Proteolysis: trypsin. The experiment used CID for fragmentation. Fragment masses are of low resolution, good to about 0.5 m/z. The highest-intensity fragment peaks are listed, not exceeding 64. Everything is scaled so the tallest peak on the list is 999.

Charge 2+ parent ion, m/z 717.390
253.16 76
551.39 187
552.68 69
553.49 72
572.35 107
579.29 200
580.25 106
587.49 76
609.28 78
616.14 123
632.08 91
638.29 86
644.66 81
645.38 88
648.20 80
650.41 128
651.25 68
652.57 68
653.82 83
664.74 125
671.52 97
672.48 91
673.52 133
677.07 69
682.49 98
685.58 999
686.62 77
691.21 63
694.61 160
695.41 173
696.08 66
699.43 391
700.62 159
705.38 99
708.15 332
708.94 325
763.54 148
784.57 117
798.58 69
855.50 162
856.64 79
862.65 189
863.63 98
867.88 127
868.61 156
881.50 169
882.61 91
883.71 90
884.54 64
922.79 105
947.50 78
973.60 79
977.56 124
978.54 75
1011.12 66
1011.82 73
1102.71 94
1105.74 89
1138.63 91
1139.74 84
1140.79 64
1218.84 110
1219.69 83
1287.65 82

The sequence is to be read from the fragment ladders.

With a charge of 2+, the precursor at m/z 717.390 amounts to 1432.765 Da as a neutral molecule.

y series from the C-terminal end, starting value H2O + H+ (19.018):
y 551.39: +532.37 = an unassigned stretch
y 650.41: +99.02 = V
y 763.54: +113.13 = L/I
y 862.65: +99.11 = V
y 977.56: +114.91 = D
y 1105.74: +128.18 = K/Q
y 1218.84: +113.10 = L/I
From the final y ion to the whole peptide (MH+): 214.93 = possibly K/Q + S, or N + T

b series from the N-terminal end, starting value H+ (1.007):
b 572.35: +571.34 = an unassigned stretch
b 671.52: +99.17 = V
b 784.57: +113.05 = L/I
b 1011.82: +227.25 = possibly A + R, or K/Q + V, or L/I + N
b 1287.65: +275.83 = possibly E + F, or E + M(+15.99), or L/I + Y
The gap from the last b ion to the whole peptide (MH+, less water) is 128.11, which corresponds to K/Q

Across the two ladders, b 1011.82 to the complement of y 551.39: 128.43 = K/Q

Putting the steps together: [214.93 Da]L(K/Q)DVLV(K/Q)[275.83 Da](K/Q). This is not a full sequence. Any L could be I.

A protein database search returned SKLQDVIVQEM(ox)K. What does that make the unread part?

SK weighs 215.127, for the gap of 214.93.
EM(ox) weighs 276.078, for the gap of 275.83.
Whole peptide: calculated 1432.760 Da, measured 1432.765.

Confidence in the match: near certain
Fragment matches: y4 551.39, y9^2+ 553.49, b5 572.35, b11^2+ 644.66, y5 650.41, y5 13C 651.25, b6 671.52, p-H2O^2+ 708.15, y6 763.54, b7 784.57, y7 862.65, y7 13C 863.63, y8 977.56, y8 13C 978.54, b9 1011.82, y9 1105.74, y10 1218.84, y10 13C 1219.69, b11 1287.65